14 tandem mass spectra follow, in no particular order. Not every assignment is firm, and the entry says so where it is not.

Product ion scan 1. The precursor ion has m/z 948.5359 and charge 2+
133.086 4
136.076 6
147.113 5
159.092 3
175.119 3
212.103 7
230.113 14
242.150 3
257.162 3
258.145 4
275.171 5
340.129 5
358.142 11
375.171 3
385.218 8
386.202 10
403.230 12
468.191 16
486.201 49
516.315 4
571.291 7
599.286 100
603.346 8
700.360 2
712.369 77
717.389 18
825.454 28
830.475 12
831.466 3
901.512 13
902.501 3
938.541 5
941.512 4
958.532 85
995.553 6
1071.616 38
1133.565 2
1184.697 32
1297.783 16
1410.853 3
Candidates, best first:
#1 C(pyrocam)ITQLLLLGAINSIQQK, moderate
Precursor neutral mass: 1895.057 Da
Fragment ions: y1 (147.113); y2 (275.171); y3 (403.230); y4 (516.315); y5 (603.346); y6 (717.389); y7 (830.475); y8 (901.512); y9 (958.532); y10 (1071.616); y11 (1184.697); y12 (1297.783); b3 (358.142); b4 (486.201); b5 (599.286); b6 (712.369); b7 (825.454); b8 (938.541); b9 (995.553); y2-H2O (257.162); y2-NH3 (258.145); y3-H2O (385.218); y3-NH3 (386.202); y6-NH3 (700.360); y9-NH3 (941.512); b3-H2O (340.129); b4-H2O (468.191); a5 (571.291); int(TQ-H2O) (212.103); int(TQ) (230.113); int(QL) (242.150)

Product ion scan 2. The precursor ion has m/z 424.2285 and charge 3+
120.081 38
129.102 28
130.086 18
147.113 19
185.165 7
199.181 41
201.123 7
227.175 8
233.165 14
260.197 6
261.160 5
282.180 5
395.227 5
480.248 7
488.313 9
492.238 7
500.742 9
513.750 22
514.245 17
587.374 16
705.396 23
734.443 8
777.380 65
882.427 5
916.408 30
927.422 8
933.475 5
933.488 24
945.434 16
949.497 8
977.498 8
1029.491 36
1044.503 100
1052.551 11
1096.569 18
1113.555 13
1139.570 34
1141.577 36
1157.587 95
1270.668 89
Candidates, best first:
#1 LLVIANDVTFK and a calcium ion in place of two protons (+37.947 Da), position not fixed by the fragments, high
Precursor neutral mass: 1269.664 Da
Fragment ions: y1 (147.113); y3 (395.227); y8 (945.434); y9 (1044.503); y10 (1157.587); b2 (227.175); b7 (777.380); b9 (977.498); y1-H2O (129.102); y1-NH3 (130.086); y8-H2O (927.422); y9-H2O^2 (513.750); y9-NH3^2 (514.245); y10-H2O (1139.570); a2 (199.181); a9 (949.497); p (1270.668); int(VT) (201.123); imm(F) (120.081)

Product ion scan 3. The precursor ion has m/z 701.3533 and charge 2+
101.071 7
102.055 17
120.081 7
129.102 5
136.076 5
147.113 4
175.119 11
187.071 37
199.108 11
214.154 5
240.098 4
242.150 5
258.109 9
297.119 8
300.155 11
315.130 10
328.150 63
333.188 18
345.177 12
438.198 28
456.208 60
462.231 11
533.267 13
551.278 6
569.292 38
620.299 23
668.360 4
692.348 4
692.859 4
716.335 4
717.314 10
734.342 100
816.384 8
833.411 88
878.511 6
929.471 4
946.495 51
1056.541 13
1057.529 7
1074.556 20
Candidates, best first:
#1 (fo)-LGEQLVNSAEGTR, high
Chemical formula: C57H96N18O23
Precursor mass error: +1.8 ppm
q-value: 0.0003
Precursor neutral mass: 1400.692 Da
Fragment ions: y1 (175.119); y3 (333.188); y4 (462.231); y5 (533.267); y6 (620.299); y7 (734.342); y8 (833.411); y9 (946.495); y10 (1074.556); b2 (199.108); b3 (328.150); b4 (456.208); b5 (569.292); b6 (668.360); y7-H2O (716.335); y7-NH3 (717.314); y8-NH3 (816.384); y9-NH3 (929.471); y10-H2O (1056.541); y10-NH3 (1057.529); b4-H2O (438.198); b5-H2O (551.278); a3 (300.155); p-H2O^2 (692.348); int(GE) (187.071); int(QL-CO) (214.154); int(EQ-H2O) (240.098); int(QL) (242.150); int(EQ) (258.109); int(GEQ-H2O) (297.119); int(GEQ) (315.130); imm(Q) (101.071); imm(E) (102.055)

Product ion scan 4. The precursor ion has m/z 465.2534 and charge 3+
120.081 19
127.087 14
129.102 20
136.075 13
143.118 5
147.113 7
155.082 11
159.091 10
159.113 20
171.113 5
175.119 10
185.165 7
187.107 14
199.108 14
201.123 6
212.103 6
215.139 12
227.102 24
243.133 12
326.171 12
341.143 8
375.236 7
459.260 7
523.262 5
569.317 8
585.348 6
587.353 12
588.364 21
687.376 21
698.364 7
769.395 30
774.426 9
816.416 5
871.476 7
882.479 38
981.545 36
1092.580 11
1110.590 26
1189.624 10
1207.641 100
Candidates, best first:
#1 VSPEVIAEH(cam)TVR, high
Chemical formula: C60H100N18O20
Precursor mass error: +1.6 ppm
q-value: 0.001
Precursor neutral mass: 1392.738 Da
Fragment ions: y1 (175.119); y3 (375.236); y4 (569.317); y5 (698.364); y6 (769.395); y7 (882.479); y8 (981.545); y9 (1110.590); y10 (1207.641); b2 (187.107); y9-H2O (1092.580); y10-H2O (1189.624); a2 (159.113); int(PE-CO) (199.108); int(TV) (201.123); int(PE) (227.102); int(PEV) (326.171)

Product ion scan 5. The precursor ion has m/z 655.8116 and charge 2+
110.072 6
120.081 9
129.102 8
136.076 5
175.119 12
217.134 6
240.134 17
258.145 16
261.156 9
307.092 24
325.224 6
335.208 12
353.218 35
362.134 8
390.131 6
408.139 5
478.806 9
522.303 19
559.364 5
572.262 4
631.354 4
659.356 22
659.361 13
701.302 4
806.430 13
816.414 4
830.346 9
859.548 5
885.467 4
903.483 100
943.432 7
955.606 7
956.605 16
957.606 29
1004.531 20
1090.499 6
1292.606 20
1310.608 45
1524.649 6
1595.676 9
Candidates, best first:
#1 (fo)-YDTPFHSLFR, high
Chemical formula: C62H83N15O17
Precursor mass error: -0.4 ppm
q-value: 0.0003
Precursor neutral mass: 1309.609 Da
Fragment ions: y1 (175.119); y4 (522.303); y5 (659.361); y6 (806.430); y7 (903.483); y8 (1004.531); b2 (307.092); b3 (408.139); y7-H2O (885.467); b3-H2O (390.131); p (1310.608); imm(H) (110.072); imm(F) (120.081); imm(Y) (136.076)

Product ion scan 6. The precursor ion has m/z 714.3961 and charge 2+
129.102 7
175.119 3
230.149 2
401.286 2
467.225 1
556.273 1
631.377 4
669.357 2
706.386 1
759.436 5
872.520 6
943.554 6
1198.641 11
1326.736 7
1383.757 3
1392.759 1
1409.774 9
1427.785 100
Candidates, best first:
#1 TKN(-nh3)GTALQTELIR, moderate
Precursor neutral mass: 1426.778 Da
Fragment ions: y1 (175.119); y3 (401.286); y5 (631.377); y6 (759.436); y7 (872.520); y8 (943.554); y11 (1198.641); y12 (1326.736); b2 (230.149); b6 (556.273); b7 (669.357); b5-H2O (467.225); p (1427.785)

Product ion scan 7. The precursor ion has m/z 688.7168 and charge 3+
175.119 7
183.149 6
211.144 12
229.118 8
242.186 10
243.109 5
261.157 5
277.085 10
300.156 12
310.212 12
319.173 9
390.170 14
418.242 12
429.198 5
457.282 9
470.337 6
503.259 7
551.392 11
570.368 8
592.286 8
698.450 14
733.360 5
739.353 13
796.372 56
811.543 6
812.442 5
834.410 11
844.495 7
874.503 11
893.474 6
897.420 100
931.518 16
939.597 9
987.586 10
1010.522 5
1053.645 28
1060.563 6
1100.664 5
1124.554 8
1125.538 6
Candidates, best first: unidentified
Precursor neutral mass: 2063.129 Da

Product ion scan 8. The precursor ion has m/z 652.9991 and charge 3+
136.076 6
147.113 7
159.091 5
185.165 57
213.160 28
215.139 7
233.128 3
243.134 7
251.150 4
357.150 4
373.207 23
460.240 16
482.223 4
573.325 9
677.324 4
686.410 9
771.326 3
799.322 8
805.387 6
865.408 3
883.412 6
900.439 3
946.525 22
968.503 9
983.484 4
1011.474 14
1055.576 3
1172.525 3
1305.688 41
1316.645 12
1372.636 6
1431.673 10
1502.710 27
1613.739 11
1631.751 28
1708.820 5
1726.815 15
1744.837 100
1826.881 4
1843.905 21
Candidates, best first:
#1 IVLEADGYQPYLISPEK with a sodium ion in place of a proton (+21.982 Da); the site is not settled, high
Precursor neutral mass: 1955.975 Da
Fragment ions: y1 (147.113); y3 (373.207); y4 (460.240); y5 (573.325); y6 (686.410); y8 (946.525); y12 (1431.673); y13 (1502.710); y14 (1631.751); y15 (1744.837); y16 (1843.905); b2 (213.160); b8 (883.412); b9 (1011.474); y14-H2O (1613.739); y15-H2O (1726.815); y16-NH3 (1826.881); b8-H2O (865.408); a2 (185.165); a9 (983.484); int(LE-CO) (215.139); int(LE) (243.134); imm(Y) (136.076)

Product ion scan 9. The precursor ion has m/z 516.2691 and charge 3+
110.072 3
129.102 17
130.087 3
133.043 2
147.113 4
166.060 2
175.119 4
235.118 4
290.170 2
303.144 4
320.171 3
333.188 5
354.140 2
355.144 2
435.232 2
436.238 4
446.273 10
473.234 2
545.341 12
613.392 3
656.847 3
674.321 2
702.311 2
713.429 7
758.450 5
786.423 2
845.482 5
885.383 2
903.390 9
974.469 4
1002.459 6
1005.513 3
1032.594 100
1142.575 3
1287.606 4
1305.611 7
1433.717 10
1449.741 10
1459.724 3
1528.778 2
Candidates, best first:
#1 PHGLHC(cam)SGGVVLASR, very high
Chemical formula: C65H107N23O19S
Precursor mass error: +1.3 ppm
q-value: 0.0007
Precursor neutral mass: 1545.785 Da
Specificity: one end was not made by the enzyme
Fragment ions: y1 (175.119); y3 (333.188); y4 (446.273); y5 (545.341); y8 (758.450); y9 (845.482); y10 (1005.513); y11 (1142.575); y13^2 (656.847); y14 (1449.741); b2 (235.118); b6 (702.311); b9 (903.390); b10 (1002.459); b9-H2O (885.383); a6 (674.321); a10 (974.469); imm(H) (110.072); imm(C(cam)) (133.043)

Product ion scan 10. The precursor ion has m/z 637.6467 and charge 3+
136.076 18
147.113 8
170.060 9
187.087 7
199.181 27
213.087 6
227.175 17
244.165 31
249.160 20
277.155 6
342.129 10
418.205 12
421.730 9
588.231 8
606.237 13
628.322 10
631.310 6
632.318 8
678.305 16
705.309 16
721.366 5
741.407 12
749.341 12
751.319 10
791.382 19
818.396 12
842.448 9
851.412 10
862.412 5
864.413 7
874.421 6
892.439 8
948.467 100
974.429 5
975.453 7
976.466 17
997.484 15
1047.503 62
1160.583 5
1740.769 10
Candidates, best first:
#1 RPC(cam)FSTLTPDETYVPK, low
Precursor neutral mass: 1909.918 Da
Fragment ions: y1 (147.113); y2 (244.165); y7 (851.412); y8 (948.467); b6 (749.341); int(PDE) (342.129); int(PDETY) (606.237); int(PDETYV) (705.309); imm(Y) (136.076)

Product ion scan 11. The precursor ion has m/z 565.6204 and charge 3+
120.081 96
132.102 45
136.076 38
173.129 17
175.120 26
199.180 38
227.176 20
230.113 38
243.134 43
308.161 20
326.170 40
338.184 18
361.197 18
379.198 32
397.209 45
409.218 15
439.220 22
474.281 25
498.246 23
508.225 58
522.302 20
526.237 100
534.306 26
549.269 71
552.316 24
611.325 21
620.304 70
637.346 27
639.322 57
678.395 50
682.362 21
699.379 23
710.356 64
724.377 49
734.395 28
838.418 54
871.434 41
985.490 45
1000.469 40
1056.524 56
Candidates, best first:
#1 RN(-nh3)GQSIAFNSYIWR, low
#2 RNGQ(-nh3)SIAFNSYIWR, very low
The doubt is over which residue is modified.
Precursor neutral mass: 1693.839 Da
Fragment ions, assuming the first: y1 (175.120); y2 (361.197); y3 (474.281); y4 (637.346); y5 (724.377); y6 (838.418); y7 (985.490); y8 (1056.524); b5 (526.237); b6 (639.322); b7 (710.356); y10-NH3^2 (620.304); b5-H2O (508.225); a6 (611.325); a7 (682.362); imm(F) (120.081); imm(Y) (136.076)

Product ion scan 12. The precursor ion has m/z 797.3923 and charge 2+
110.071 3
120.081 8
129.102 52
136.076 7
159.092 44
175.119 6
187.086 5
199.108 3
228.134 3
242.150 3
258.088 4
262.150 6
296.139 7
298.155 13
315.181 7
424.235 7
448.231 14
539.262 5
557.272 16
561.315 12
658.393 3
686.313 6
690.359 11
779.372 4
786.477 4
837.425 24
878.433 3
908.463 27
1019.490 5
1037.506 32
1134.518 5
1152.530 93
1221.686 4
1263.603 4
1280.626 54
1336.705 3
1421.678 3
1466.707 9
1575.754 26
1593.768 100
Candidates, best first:
#1 (fo)-VWKDEAFEIWSR, high
Chemical formula: C75H104N18O21
Precursor mass error: +4.8 ppm
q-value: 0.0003
Precursor neutral mass: 1592.770 Da
Fragment ions: y1 (175.119); y2 (262.150); y3 (448.231); y4 (561.315); y5 (690.359); y6 (837.425); y7 (908.463); y8 (1037.506); y9 (1152.530); y10 (1280.626); y11 (1466.707); b4 (557.272); b5 (686.313); y8-H2O (1019.490); y9-H2O (1134.518); y10-NH3 (1263.603); b2-H2O (296.139); b3-H2O (424.235); b4-H2O (539.262); p (1593.768); int(WK) (315.181); imm(F) (120.081); imm(W) (159.092)

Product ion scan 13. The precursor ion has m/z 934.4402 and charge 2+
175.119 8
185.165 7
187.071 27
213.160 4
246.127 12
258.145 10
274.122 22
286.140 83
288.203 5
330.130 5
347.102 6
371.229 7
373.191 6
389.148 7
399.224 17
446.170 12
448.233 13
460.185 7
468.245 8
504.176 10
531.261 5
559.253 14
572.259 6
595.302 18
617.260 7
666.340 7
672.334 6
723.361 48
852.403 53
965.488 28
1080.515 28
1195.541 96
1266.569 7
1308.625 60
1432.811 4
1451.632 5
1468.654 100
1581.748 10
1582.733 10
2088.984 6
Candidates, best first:
#1 GEVIC(cam)IDDIEGAFC(cam)LR with an M+1 precursor, very high
Chemical formula: C79H127N21O27S2
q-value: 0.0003
Precursor neutral mass: 1866.866 Da (M+1 peak)
Fragment ions: y1 (175.119); y2 (288.203); y3 (448.233); y4 (595.302); y5 (666.340); y6 (723.361); y7 (852.403); y8 (965.488); y9 (1080.515); y10 (1195.541); y11 (1308.625); y12 (1468.654); y13 (1581.748); b2 (187.071); b3 (286.140); b4 (399.224); b5 (559.253); b6 (672.334); y12-NH3 (1451.632); a3 (258.145); a4 (371.229); a5 (531.261); int(VI-CO) (185.165); int(VI) (213.160); int(IC(cam)-CO) (246.127); int(IC(cam)) (274.122); int(VIC(cam)) (373.191); int(C(cam)ID) (389.148); int(C(cam)IDD) (504.176)

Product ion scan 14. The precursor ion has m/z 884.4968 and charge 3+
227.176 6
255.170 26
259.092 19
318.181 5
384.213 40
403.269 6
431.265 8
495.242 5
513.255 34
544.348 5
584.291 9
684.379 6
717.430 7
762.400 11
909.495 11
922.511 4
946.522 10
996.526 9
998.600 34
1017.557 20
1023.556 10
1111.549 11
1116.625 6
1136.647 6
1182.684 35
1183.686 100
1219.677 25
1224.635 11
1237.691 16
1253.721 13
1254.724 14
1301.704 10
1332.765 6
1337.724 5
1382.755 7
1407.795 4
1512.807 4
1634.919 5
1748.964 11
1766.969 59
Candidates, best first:
#1 RPVVNLGGETLTIGQVAAIS(fo)TVGGSVK, very low
#2 RPVVNLGGETLTIGQVAAISTVGGS(fo)VK, very low
#3 RPVVNLGGETLTIGQVAAIST(fo)VGGSVK, very low
The doubt is over which residue is modified.
Precursor neutral mass: 2650.469 Da
Fragment ions, assuming the first: y8 (762.400); y10 (946.522); y11 (1017.557); y12 (1116.625); y14 (1301.704); b9 (922.511); b10 (1023.556); b11 (1136.647); b12 (1237.691); b14 (1407.795); b16 (1634.919); b12-H2O (1219.677); b13-H2O (1332.765)

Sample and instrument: organism=Arabidopsis thaliana. Proximity labeling (TurboID) was used to identify proteins near the glutaredoxin-like protein ROXY9/CEPD in Arabidopsis roots, to understand how CEPDs activate nitrogen starvation response genes through TGA1/TGA4 transcription factors. Roots from UBQ10:HA2-TurboID-ROXY9 lines (cepd quadruple mutant background) and a UBQ10:HA2-TurboID control line, grown under full-nutrition or full-to-low nitrogen transfer regimes, were biotin-labeled in 4 independent experiments. Proteins were cut into peptides with trypsin. Spectra were acquired on Q Exactive HF. Where isotope peaks gave a fragment's charge, it was converted to its singly charged m/z.